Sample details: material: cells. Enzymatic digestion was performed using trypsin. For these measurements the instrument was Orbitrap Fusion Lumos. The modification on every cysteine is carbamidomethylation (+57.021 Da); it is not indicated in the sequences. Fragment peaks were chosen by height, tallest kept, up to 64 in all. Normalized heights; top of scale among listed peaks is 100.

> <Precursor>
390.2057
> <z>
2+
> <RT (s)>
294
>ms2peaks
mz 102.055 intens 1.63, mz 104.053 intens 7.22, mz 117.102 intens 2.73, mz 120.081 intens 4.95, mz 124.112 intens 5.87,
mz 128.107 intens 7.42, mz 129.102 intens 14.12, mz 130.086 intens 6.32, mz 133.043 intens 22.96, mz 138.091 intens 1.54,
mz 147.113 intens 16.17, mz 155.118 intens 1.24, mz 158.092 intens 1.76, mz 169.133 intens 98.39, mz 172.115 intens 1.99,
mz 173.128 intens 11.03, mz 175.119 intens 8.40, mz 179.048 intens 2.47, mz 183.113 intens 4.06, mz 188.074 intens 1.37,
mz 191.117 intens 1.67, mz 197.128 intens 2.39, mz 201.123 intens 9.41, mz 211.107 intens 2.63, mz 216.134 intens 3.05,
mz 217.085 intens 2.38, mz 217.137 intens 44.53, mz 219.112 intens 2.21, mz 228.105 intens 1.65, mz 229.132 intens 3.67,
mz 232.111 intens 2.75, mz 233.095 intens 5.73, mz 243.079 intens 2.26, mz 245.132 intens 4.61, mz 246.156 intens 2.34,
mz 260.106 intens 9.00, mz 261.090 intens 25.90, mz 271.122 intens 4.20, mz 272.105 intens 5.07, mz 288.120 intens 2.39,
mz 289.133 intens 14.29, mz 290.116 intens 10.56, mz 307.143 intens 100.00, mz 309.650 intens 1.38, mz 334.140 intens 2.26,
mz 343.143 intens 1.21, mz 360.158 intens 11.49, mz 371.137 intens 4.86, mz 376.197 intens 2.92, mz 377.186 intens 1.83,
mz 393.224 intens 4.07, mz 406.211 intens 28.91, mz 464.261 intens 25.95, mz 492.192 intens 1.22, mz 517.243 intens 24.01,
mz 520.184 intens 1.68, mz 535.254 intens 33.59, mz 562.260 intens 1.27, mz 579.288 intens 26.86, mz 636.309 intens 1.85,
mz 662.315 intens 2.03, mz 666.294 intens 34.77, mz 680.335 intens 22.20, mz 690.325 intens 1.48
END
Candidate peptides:
1. VTDAFAR	high, 99%
Error: -0.6 ppm
Cleavages seen: 6 of 6
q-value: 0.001
Marked peaks: 175.12 is y1+, 246.16 is y2+, 393.22 is y3+, 464.26 is y4+, 579.29 is y5+, 680.34 is y6+, 201.12 is b2+, 158.09 is y1-NH3+, 229.13 is y2-NH3+, 376.20 is y3-NH3+, 562.26 is y5-NH3+, 183.11 is b2-H2O+, 173.13 is a2+, 120.08 is immonium F